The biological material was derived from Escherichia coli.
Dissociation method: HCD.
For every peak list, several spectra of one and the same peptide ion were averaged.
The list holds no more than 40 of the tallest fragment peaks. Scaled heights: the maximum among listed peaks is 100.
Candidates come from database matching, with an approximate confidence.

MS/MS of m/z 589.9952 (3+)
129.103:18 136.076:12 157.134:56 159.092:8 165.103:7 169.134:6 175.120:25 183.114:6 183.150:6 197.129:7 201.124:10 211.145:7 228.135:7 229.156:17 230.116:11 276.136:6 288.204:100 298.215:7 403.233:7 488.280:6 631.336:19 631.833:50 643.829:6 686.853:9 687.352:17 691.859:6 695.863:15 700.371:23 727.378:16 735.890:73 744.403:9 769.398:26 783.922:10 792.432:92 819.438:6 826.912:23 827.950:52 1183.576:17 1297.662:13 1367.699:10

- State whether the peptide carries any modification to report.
  Nope.

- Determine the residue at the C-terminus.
  Residue: arginine (R).

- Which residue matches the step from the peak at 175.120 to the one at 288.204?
  Subtraction gives 113.084, which matches the residue mass of leucine or isoleucine (L/I) (113.084).

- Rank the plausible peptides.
  LAIALREQENNLDLR (confident, 99%)

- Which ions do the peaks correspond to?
  a2 = 157.134 | y1 = 175.120 | internal NL = 228.135 | y2 = 288.204 | b3 = 298.215 | y3 = 403.233 | y10++ = 643.829 | y11-NH3++ = 691.859 | y11++ = 700.371 | y6-NH3 = 727.378 | y12++ = 735.890 | y6 = 744.403 | y13-NH3++ = 783.922 | y13++ = 792.432 | y14-NH3++ = 819.438 | y14++ = 827.950

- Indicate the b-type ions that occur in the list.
  b3.

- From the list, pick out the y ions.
  y1, y2, y3, y6, y10, y11, y12, y13 and y14.

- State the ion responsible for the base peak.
  Ion y2 is the peak at m/z 288.204: the last 2 residues (LR), charge 1+.